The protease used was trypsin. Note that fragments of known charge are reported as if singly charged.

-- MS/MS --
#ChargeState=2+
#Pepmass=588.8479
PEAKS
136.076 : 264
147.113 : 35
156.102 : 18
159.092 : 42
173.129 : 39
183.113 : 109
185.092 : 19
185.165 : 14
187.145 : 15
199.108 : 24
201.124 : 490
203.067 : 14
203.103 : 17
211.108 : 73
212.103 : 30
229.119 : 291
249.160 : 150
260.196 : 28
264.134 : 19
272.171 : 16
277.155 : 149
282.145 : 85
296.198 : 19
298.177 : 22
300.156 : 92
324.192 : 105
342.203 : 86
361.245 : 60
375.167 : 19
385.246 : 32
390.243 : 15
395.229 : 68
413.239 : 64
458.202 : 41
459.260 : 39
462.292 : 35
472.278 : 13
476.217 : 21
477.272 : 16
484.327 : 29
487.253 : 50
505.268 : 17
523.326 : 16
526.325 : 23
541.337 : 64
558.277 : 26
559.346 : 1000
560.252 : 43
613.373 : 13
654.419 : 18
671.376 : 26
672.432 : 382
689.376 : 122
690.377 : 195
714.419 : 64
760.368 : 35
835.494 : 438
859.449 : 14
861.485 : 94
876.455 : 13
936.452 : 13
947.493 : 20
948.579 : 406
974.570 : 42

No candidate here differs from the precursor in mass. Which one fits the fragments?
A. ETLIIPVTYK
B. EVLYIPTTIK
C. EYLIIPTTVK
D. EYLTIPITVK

Option B. Match counts for b and y ions: 1 for A, 11 for B, 1 for C and 1 for D.

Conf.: 0.99
Fragment matches:
559.346 y5
201.124 a2
835.494 y7
948.579 y8
672.432 y6
229.119 b2
136.076 Imm-Y
249.160 internal LY-CO
277.155 internal LY
324.192 b3-H2O
300.156 internal PTT
342.203 b3
282.145 internal PTT-H2O
211.108 b2-H2O
413.239 internal IPTT
541.337 y5-H2O
361.245 y3
487.253 b4-H2O
462.292 y4
147.113 y1
260.196 y2
199.108 internal PT
185.092 internal TT-H2O
654.419 y6-H2O
505.268 b4
203.103 internal TT
477.272 a4
390.243 internal LYI